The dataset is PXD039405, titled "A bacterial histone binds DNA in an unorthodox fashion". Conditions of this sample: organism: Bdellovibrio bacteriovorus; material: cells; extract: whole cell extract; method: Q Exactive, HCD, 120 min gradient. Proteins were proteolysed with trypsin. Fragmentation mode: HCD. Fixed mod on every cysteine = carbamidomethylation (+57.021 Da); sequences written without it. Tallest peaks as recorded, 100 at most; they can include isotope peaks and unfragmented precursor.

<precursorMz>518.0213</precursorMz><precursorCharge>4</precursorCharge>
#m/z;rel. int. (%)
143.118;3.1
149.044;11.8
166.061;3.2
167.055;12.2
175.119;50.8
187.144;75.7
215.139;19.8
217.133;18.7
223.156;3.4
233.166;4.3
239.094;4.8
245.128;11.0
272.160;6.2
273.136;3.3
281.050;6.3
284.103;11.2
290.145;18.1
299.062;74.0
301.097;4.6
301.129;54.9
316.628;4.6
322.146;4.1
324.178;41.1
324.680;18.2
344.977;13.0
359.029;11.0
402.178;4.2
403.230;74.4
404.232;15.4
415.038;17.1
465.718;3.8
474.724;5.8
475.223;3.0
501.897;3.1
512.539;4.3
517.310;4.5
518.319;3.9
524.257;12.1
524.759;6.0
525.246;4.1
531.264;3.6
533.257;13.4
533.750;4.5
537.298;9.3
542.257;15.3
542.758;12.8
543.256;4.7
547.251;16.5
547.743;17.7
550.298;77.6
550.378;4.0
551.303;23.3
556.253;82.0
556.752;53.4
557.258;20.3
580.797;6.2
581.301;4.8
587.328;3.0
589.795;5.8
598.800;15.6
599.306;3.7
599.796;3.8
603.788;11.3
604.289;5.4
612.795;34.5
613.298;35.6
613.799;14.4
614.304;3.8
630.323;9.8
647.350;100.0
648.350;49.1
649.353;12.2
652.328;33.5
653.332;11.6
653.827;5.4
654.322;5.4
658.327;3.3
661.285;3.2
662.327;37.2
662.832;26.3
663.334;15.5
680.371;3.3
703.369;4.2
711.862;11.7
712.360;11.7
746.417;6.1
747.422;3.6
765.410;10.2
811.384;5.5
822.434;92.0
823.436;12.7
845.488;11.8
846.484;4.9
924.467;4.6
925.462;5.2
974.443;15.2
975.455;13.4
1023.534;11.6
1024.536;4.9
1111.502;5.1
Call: YHTTM(ox)GPGLHIVVPFIDR
P(correct): 99%
Error: -0.2 ppm
Matched intensity: 60%
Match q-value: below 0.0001
Protein match: Putative membrane protein with protease subunit (Bd2675, Q6MJU3)
Residues: 42-59
Peaks accounted for:
175.119 → y1
217.133 → int(PF-28)
245.128 → int(PF)
273.136 → a2
290.145 → y2
301.129 → b2
316.628 → b5-18^2
324.178 → y5^2
324.680 → y5^2 isotope
402.178 → b3
403.230 → y3
404.232 → y3 isotope
547.251 → b10-18^2
550.298 → y4
551.303 → y4 isotope
556.253 → b10^2
556.752 → b10^2 isotope
557.258 → b10^2 2nd isotope
603.788 → b11-18^2
604.289 → b11-18^2 isotope
612.795 → b11^2
613.298 → b11^2 isotope
613.799 → b11^2 2nd isotope
614.304 → b11^2 3rd isotope
630.323 → y5-17
647.350 → y5
648.350 → y5 isotope
649.353 → y5 2nd isotope
662.327 → b12^2
662.832 → b12^2 isotope
663.334 → b12^2 2nd isotope
711.862 → b13^2
712.360 → b13^2 isotope
746.417 → y6
747.422 → y6 isotope
845.488 → y7
846.484 → y7 isotope
974.443 → b9
975.455 → b9 isotope
1111.502 → b10
Looks chimeric with: TLGLDGFSVK (2+, m/z 518.79): b2 215.139, b3 272.160, y6 652.328, y7 765.410, y8 822.434